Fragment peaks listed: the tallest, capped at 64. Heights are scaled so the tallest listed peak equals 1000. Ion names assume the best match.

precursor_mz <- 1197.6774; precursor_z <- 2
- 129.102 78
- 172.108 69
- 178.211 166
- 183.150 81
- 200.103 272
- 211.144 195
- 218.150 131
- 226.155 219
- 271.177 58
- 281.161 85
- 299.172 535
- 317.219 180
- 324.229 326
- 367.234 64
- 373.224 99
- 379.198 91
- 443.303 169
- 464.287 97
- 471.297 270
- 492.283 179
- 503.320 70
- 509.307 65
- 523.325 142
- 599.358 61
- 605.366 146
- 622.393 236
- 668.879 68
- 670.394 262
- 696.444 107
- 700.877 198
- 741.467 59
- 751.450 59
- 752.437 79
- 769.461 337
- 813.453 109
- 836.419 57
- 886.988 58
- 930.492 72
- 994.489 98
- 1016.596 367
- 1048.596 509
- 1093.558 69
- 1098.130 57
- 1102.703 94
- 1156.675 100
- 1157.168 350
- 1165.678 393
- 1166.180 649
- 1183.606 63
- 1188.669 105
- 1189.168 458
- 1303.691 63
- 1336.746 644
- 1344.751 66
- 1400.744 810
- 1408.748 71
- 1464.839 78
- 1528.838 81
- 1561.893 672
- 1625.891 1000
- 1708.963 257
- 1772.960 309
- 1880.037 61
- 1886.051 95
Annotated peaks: 218.150 -> y2 +AK, 317.219 -> y3 +V, 503.320 -> y5 +SV, 836.419 -> y8 +GM(ox)E, 994.489 -> y10 +GT, 1093.558 -> y11 +V, 1303.691 -> y13 +PI, 1400.744 -> y14 +P, 700.877 -> y14^2+, 1528.838 -> y15 +K, 1625.891 -> y16 +P, 813.453 -> y16^2+, 1772.960 -> y17 +F, 886.988 -> y17^2+, 1886.051 -> y18 +L, 1048.596 -> y20^2+ +PL, 1098.130 -> y21^2+ +V, 200.103 -> b2 +QA, 299.172 -> b3 +V, 509.307 -> b5 +PL, 622.393 -> b6 +L, 769.461 -> b7 +F, 129.102 -> y1-18, 930.492 -> y10-64, 1336.746 -> y14-64, 668.879 -> y14-64^2+, 1464.839 -> y15-64, 1561.893 -> y16-64, 1708.963 -> y17-64, 1016.596 -> y20-64^2+, 281.161 -> b3-18, 379.198 -> b4-17, 492.283 -> b5-17, 605.366 -> b6-17, 751.450 -> b7-18, 752.437 -> b7-17, 172.108 -> a2, 271.177 -> a3, 741.467 -> a7, 1165.678 -> precursor-64^2+, 1189.168 -> precursor-17^2+, 183.150 -> int(PL-28), 211.144 -> int(PL), 226.155 -> int(PK), 324.229 -> int(PLL), 367.234 -> int(PIVG), 373.224 -> int(FPK), 464.287 -> int(PPIVG), 471.297 -> int(PLLF), 696.444 -> int(PLLFPK), 1166.180 -> precursor-64^2+ isotope
Likeliest peptide: QAVPLLFPKPPIVGTGM(ox)ESVVAK [almost certain, 99%]
Formula: C111H184N26O30S
Calculated mass: 2393.3392 Da
Mass error: +0.4 ppm
Intensity explained: 87%
Cleavages seen: 14 of 22
Measured neutral mass: 2393.340 Da
Order not fixed by the main ion series: Q1-A2, P4-L5, P11-I12, G14-T15, G16-E18, S19-V20, A22-K23

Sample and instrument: Biological source: Borreliella burgdorferi. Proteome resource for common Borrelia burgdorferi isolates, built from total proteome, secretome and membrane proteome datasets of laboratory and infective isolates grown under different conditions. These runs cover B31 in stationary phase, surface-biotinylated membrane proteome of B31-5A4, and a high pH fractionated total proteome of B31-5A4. Sample details: run type: fraction series; strain: B31-5A4; extract: total proteome, high pH reversed-phase fractionation; fraction: fraction 4.